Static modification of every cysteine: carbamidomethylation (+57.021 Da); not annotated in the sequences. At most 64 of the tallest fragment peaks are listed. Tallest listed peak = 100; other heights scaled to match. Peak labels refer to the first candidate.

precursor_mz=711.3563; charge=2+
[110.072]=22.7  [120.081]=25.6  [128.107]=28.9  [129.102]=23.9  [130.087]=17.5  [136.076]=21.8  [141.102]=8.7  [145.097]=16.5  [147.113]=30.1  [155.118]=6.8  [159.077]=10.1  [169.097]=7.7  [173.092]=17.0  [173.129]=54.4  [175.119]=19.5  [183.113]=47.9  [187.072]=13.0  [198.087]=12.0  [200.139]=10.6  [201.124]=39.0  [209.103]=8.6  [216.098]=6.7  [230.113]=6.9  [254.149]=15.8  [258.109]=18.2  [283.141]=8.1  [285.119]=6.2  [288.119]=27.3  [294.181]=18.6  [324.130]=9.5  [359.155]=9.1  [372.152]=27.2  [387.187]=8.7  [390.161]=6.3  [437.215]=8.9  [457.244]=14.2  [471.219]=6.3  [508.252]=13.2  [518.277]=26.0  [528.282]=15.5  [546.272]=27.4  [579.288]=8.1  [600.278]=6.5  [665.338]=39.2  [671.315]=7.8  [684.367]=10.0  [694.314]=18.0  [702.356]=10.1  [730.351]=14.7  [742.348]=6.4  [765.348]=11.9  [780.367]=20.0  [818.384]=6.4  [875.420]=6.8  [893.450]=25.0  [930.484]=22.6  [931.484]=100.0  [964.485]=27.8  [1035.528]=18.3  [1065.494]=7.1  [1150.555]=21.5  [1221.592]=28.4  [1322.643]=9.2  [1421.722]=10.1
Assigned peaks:
| m/z | ion |
|---|---|
| 147.113 | y_1 |
| 294.181 | y_2 |
| 457.244 | y_3 |
| 528.282 | y_4 |
| 665.338 | y_5 |
| 780.367 | y_6 |
| 893.450 | y_7 |
| 964.485 | y_8 |
| 1035.528 | y_9 |
| 1150.555 | y_10 |
| 1221.592 | y_11 |
| 1322.643 | y_12 |
| 201.124 | b_2 |
| 387.187 | b_4 |
| 129.102 | y_1-H2O |
| 130.087 | y_1-NH3 |
| 183.113 | b_2-H2O |
| 254.149 | b_3-H2O |
| 173.129 | a_2 |
| 702.356 | prec-H2O 2+ |
| 145.097 | TA-CO internal |
| 159.077 | AD-CO internal |
| 173.092 | TA internal |
| 187.072 | AD internal |
| 209.103 | HA internal |
| 258.109 | ADA internal |
| 288.119 | TAD internal |
| 324.130 | DHA internal |
| 359.155 | TADA internal |
| 437.215 | ALDH internal |
| 110.072 | Imm-H |
| 120.081 | Imm-F |
| 136.076 | Imm-Y |
Proposed peptide: VTADAALDHAYFK, almost certain, 99%
Elemental formula: C65H96N16O20
Theoretical neutral mass: 1420.6987 Da
Error: -0.4 ppm
Bond coverage: 12 of 12
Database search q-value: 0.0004
Observed mass: 1420.698 Da
Order not fixed by the main ion series: none

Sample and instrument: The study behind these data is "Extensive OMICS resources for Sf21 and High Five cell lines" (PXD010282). Species in the dataset: Spodoptera frugiperda and Trichoplusia ni. Cell pellets lysed by sonication in RapiGest, reduced/alkylated, TCA precipitated, LysC/trypsin digested, HLB desalted, offline high-pH RP fractionation into 10 pooled fractions; nanoLC-MS/MS DDA HCD on Orbitrap Fusion Lumos. The sample: strain: Sf21; material: cells; extract: tryptic peptides, high pH reversed-phase prefractionated; method: MaxQuant Andromeda peak list, HCD FTMS. The digestion used trypsin. These are deconvoluted peaks, so an ion of higher charge, the precursor included, can appear at its 1+ m/z.